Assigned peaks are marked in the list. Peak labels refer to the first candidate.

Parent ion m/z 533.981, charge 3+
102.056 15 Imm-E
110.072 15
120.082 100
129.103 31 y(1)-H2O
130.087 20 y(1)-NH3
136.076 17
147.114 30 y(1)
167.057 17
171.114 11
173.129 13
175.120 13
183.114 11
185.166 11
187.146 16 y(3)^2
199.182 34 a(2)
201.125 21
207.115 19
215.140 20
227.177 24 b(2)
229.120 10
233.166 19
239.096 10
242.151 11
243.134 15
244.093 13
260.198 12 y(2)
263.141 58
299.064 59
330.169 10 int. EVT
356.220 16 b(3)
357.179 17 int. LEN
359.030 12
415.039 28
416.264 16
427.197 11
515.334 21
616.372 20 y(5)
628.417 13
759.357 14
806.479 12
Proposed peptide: IIEVTLDSLENILK
Confidence: good, 90%
Modifications: none | Chemical formula: C72H126N16O24 | Matched intensity: 29% | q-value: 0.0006 | Protein: Importin subunit alpha (CAALFM_C500150CA, A0A1D8PMU8) | Measured neutral mass: 1598.921 Da

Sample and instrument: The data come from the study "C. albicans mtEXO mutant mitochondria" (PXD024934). The biological source of the sample is Candida albicans. Experimental condition: material: isolated mitochondria; extract: FASP trypsin digest. Enzymatic digestion was performed using trypsin. Acquisition: HCD on LTQ Orbitrap Elite.